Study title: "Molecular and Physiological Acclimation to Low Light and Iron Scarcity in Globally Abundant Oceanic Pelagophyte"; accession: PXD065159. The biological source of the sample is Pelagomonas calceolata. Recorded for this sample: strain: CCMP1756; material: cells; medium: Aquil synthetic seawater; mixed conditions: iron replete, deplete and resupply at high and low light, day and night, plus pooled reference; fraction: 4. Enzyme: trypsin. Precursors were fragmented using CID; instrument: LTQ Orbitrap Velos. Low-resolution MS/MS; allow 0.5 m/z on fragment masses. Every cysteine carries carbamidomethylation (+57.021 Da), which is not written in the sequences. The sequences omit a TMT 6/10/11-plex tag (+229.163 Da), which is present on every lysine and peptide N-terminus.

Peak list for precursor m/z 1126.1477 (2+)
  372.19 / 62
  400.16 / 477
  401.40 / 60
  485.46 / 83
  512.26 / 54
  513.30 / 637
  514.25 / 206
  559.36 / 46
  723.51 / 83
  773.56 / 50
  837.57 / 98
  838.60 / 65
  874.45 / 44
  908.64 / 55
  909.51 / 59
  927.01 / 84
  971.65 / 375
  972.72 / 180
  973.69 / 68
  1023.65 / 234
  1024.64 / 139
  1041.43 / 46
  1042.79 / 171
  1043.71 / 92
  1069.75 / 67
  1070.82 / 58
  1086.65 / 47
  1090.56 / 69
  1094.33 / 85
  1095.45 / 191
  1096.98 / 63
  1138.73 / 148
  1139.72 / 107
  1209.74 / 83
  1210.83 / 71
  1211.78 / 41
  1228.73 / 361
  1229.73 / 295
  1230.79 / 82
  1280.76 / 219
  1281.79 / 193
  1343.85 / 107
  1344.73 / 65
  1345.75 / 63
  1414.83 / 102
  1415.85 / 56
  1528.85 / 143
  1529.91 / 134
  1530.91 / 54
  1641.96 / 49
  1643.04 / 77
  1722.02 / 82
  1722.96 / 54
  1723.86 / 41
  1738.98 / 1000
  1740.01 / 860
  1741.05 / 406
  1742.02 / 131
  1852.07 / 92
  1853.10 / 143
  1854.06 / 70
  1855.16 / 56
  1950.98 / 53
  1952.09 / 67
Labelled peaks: y5 = 559.36 | y7 +TI = 773.56 | y8 +T = 874.45 | y9 +P = 971.65 | y10 +A = 1042.79 | y12 +DA = 1228.73 | y13 +D = 1343.85 | y14 +A = 1414.83 | y15 +N = 1528.85 | y16 +L = 1641.96 | y17 +P = 1738.98 | y18 +L = 1852.07 | b2 +AV = 400.16 | b3 +L = 513.30 | b5 +PL = 723.51 | b6 +N = 837.57 | b7 +A = 908.64 | b8 +D = 1023.65 | b9 +D = 1138.73 | b10 +A = 1209.74 | b11 +A = 1280.76 | y17-NH3 = 1722.02 | a2 = 372.19 | a3 = 485.46 | b3 M+1 = 514.25 | b6 M+1 = 838.60 | y9 M+1 = 972.72 | y10 M+1 = 1043.71 | b9 M+1 = 1139.72 | y12 M+1 = 1229.73 | b11 M+1 = 1281.79 | y13 M+1 = 1344.73 | y14 M+1 = 1415.85 | y15 M+1 = 1529.91 | y17-NH3 M+1 = 1722.96 | y17 M+1 = 1740.01
Proposed sequence: AVLPLNADDAAPTTIISLAR
P(correct): 99%
PTMs: only the fixed ones
Mass error: +1.0 ppm
Share of listed intensity explained: 74%
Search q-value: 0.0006
Protein: EF-hand domain-containing protein (PECAL_2P27110, A0A8J2SKQ1)
Residues: 514-533
Precursor neutral mass: 2250.281 Da